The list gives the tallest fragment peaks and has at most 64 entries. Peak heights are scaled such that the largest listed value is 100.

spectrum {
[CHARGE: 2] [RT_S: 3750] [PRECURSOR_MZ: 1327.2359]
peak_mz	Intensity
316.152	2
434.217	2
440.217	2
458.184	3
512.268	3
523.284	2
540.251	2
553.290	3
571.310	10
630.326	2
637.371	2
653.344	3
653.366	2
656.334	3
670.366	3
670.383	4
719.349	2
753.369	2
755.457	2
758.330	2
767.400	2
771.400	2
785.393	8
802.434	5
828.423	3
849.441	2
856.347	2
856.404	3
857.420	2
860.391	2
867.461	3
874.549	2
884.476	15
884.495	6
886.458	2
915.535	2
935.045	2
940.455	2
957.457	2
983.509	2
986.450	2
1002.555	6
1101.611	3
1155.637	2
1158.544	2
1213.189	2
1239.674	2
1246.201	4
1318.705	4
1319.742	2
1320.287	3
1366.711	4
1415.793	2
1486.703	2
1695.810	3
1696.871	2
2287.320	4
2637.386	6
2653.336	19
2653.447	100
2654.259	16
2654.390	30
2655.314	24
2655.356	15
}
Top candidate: TEINIVDVPSAVQSVVSLNNINSLK 0.90
Precursor neutral mass: 2652.457 Da | Order taken from the database: T1-I3, N4-I5, P9-V12, S14-V15, N19-K25
Interpreted peaks:
precursor: 2653.447
b8: 884.476
b5: 571.310
b7: 785.393
y9: 1002.555
y7: 802.434
precursor-NH3++: 1318.705
b6: 670.383
b13: 1366.711
b5-H2O: 553.290
b8-NH3: 867.461
y10: 1101.611
b6-NH3: 653.344
b7-H2O: 767.400
y13: 1415.793
y22++: 1155.637
b4-H2O: 440.217
y8: 915.535

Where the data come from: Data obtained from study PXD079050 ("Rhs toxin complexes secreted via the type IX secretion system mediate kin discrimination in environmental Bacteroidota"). organism=Chryseobacterium nematophagum. Overnight culture supernatants were filtered and proteins precipitated with TCA, then digested with trypsin by FASP. Peptides were run by nanoLC on a C18 Aurora column coupled to a timsTOF HT in DDA-PASEF mode. Sample details: material: culture supernatant (secreted proteins); time: overnight culture; extract: TCA precipitation. The proteins underwent trypsin digestion. The experiment used timsTOF HT as its mass spectrometer.